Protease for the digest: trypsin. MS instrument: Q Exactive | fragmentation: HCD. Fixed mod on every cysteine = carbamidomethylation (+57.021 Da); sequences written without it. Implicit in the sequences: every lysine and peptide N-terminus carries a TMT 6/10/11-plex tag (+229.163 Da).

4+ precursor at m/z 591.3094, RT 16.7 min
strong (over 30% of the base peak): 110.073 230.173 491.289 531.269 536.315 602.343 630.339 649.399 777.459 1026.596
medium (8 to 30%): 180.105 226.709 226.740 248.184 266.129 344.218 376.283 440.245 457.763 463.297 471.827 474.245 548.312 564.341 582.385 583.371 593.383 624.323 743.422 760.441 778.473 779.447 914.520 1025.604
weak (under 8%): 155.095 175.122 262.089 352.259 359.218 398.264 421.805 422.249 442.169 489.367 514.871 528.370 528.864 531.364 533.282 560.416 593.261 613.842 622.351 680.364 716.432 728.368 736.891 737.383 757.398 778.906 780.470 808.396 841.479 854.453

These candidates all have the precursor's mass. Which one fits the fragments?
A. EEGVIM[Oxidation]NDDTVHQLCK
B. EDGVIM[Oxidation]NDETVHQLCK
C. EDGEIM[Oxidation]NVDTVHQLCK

Best fit: B

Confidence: very strong, 99%
Marked peaks: 110.073 -> Imm-H | 230.173 -> cleaved tag | 262.089 -> internal M[Oxidation]N | 266.129 -> internal HQ | 359.218 -> b1 | 376.283 -> y1 | 457.763 -> y5²⁺ | 474.245 -> b2 | 531.269 -> b3 | 536.315 -> y2 | 602.343 -> a4 | 622.351 -> y8²⁺ | 630.339 -> b4 | 649.399 -> y3 | 728.368 -> y10-NH3²⁺ | 736.891 -> y10²⁺ | 737.383 -> y10²⁺ isotope | 743.422 -> b5 | 760.441 -> y4-NH3 | 777.459 -> y4 | 778.473 -> y4 isotope | 914.520 -> y5